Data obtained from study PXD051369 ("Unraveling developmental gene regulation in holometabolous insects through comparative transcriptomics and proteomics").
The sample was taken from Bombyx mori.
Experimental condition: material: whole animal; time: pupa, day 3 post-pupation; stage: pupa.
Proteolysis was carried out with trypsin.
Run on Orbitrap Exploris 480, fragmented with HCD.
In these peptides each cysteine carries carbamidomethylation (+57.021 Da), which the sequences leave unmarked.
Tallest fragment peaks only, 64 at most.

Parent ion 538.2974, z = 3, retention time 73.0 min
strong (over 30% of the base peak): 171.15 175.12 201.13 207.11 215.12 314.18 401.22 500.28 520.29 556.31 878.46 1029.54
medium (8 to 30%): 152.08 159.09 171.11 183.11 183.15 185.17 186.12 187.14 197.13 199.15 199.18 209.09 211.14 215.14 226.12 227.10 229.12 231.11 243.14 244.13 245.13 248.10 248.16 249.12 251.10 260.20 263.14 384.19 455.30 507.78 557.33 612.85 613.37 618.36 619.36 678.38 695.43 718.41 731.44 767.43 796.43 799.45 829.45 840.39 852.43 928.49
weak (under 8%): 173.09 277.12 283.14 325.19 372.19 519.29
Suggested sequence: VEINKTEWIVPER (prob. 99%)
Chemical formula: C73H117N19O22 | Calculated monoisotopic mass: 1611.8621 Da | Error: +5.1 ppm | Intensity explained: 29% | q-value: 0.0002 | Source protein: mitogen-activated protein kinase (p38 MAPK, Q3C2E3) | Order not fixed by the main ion series: V1-E2, I3-K5, P11-E12
Matched peaks: 159.09 immonium W; 175.12 y1; 201.13 a2; 229.12 b2; 384.19 y3-NH3; 401.22 y3; 500.28 y4; 613.37 y5; 796.43 b7-H2O; 799.45 y6; 928.49 y7; 1029.54 y8